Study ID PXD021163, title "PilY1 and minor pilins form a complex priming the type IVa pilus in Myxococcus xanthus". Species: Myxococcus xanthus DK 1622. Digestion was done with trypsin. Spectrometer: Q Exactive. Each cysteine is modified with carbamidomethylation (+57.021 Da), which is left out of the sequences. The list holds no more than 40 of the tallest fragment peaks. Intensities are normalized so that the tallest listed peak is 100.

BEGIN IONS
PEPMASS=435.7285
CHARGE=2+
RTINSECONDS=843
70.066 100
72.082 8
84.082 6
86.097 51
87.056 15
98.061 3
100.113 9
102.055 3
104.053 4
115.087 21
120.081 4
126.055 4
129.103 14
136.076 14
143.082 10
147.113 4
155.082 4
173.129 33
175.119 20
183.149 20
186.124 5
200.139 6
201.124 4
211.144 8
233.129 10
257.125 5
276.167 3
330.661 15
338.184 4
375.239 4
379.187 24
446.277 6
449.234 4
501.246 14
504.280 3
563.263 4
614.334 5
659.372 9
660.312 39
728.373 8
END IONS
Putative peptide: AANIYYR
Conf.: 0.99
Modified residues: none
Elemental formula: C40H59N11O11
Bonds covered: 5 of 6
Species: Myxococcus xanthus
Neutral mass: 869.442 Da
Residues the ladder does not order: none
Peaks accounted for:
  175.119 y1
  338.184 y2
  501.246 y3
  614.334 y4
  728.373 y5
  143.082 b2
  257.125 b3
  115.087 a2
  86.097 imm. L/I
  87.056 imm. N
  136.076 imm. Y